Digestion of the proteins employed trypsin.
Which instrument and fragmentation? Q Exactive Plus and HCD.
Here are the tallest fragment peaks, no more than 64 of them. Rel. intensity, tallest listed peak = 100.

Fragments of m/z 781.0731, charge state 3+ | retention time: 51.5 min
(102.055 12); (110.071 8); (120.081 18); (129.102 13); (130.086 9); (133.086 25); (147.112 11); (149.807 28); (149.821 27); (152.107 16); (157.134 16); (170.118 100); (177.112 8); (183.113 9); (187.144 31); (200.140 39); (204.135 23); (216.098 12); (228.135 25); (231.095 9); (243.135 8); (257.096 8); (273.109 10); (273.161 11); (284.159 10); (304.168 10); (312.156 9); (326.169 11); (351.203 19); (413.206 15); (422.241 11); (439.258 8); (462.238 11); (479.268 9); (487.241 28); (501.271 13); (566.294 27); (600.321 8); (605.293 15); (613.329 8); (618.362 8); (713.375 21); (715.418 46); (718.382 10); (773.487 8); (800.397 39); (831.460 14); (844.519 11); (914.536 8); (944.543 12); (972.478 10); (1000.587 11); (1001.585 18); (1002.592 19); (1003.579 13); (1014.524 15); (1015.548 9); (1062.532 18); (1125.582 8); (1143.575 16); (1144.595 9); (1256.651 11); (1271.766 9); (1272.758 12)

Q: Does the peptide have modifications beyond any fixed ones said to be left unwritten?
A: Yes, record hydroxyisobutyrylation on K13.

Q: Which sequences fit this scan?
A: NLANTVTEEILEK(+86.04)SFSQFGK [90%]

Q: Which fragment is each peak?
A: 102.06 is imm E, 120.08 is imm F, 129.10 is y1-18, 130.09 is y1-17, 147.11 is y1, 200.14 is a2, 204.14 is y2, 228.14 is b2, 351.20 is y3, 462.24 is y4-17, 479.27 is y4, 566.29 is y5, 613.33 is b6, 713.38 is y6, 800.40 is y7, 972.48 is b9, 1014.52 is y8, 1143.58 is y9, 1256.65 is y10

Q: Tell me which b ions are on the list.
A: b2, b6 and b9.

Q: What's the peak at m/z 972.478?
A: That peak, m/z 972.478, is b9: the first 9 residues (NLANTVTEE), charge 1+.

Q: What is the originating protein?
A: Heterogeneous nuclear ribonucleoprotein Q (Syncrip, Q7TMK9), residues 344 to 363.

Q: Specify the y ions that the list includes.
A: y1, y2, y3, y4, y5, y6, y7, y8, y9 and y10.